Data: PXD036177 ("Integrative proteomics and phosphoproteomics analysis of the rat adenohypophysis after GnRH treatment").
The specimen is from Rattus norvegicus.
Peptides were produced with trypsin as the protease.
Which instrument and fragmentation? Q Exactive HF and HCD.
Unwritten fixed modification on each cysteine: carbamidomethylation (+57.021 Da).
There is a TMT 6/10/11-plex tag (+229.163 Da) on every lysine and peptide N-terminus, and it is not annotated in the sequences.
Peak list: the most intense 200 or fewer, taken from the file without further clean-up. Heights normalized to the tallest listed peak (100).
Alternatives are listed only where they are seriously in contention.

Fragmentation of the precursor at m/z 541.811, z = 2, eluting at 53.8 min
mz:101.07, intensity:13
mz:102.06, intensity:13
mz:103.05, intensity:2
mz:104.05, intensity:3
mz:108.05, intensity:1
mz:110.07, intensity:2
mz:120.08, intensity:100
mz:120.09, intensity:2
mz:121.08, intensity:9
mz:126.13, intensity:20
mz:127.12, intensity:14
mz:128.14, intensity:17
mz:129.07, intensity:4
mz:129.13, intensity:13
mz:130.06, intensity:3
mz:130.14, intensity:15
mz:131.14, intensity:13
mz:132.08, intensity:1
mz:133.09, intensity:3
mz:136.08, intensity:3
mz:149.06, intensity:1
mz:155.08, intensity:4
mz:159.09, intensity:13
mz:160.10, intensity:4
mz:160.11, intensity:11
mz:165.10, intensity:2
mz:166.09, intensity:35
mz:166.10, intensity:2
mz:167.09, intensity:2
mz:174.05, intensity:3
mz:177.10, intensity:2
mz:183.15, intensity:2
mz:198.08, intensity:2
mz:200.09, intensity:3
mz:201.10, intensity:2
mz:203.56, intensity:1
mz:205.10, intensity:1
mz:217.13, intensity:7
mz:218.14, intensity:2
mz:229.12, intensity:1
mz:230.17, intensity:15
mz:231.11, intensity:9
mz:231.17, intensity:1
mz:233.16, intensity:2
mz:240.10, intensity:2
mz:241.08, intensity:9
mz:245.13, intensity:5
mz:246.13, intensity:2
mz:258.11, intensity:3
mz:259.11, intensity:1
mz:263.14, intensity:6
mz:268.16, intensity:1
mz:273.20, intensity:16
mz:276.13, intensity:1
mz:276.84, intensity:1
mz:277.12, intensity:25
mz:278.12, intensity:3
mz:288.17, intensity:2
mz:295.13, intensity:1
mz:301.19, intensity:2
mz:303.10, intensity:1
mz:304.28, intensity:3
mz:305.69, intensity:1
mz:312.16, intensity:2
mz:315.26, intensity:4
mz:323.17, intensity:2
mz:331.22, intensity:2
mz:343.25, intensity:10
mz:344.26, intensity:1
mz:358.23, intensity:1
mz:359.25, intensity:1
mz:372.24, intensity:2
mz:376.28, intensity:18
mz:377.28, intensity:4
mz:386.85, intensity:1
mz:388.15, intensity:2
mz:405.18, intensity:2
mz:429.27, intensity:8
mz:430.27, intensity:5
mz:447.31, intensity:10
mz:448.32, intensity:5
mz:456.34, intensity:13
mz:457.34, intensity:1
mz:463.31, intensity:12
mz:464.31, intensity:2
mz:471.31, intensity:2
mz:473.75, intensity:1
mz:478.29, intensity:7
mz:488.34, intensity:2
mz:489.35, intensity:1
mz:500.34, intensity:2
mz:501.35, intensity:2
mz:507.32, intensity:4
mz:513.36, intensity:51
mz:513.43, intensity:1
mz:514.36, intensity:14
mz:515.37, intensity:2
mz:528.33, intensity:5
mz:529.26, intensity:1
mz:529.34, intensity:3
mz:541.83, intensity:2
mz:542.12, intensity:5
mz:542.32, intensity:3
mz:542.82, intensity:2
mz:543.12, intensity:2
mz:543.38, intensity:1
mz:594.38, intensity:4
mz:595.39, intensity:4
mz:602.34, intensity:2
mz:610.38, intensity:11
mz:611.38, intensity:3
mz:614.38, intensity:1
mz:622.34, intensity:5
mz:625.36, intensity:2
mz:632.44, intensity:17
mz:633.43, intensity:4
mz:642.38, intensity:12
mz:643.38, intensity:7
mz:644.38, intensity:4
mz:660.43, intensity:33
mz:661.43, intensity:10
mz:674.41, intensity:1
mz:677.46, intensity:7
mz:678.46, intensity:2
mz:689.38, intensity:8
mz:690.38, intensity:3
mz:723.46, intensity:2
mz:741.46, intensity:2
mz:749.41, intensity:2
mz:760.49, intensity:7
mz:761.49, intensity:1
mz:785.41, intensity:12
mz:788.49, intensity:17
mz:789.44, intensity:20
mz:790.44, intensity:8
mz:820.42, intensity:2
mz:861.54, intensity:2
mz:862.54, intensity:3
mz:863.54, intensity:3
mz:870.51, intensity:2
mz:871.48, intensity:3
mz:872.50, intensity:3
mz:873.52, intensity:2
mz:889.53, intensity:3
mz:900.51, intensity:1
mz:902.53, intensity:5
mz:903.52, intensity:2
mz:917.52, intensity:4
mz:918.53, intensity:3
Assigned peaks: {"166.09": "y(1)", "295.13": "y(2)", "343.25": "b(1)", "456.34": "b(2)", "513.36": "b(3)", "660.43": "b(4)", "788.49": "b(5)", "917.52": "b(6)", "277.12": "y(2)-18", "405.18": "y(3)-18", "900.51": "b(6)-17", "315.26": "a(1)", "632.44": "a(4)", "760.49": "a(5)", "889.53": "a(6)", "177.10": "internal-GF-28", "205.10": "internal-GF", "240.10": "internal-QE-18", "258.11": "internal-QE", "276.13": "internal-FQ", "101.07": "imm Q", "102.06": "imm E", "120.08": "imm F", "230.17": "cleaved tag", "126.13": "reporter", "127.12": "reporter", "128.14": "reporter", "129.13": "reporter", "130.14": "reporter", "131.14": "reporter", "121.08": "imm F M+1", "167.09": "y(1) M+1", "231.17": "cleaved tag M+1", "278.12": "y(2)-18 M+1", "344.26": "b(1) M+1", "457.34": "b(2) M+1", "514.36": "b(3) M+1", "515.37": "b(3) M+2", "633.43": "a(4) M+1", "661.43": "b(4) M+1", "761.49": "a(5) M+1", "918.53": "b(6) M+1"}
First choice: LLGFQEF, probability 98%
Formula: C50[13C]4H80N9[15N]O13; Calculated mass: 1081.6011 Da; Bonds covered: 6 of 6; Neutral mass: 1081.607 Da; Residues the ladder does not order: none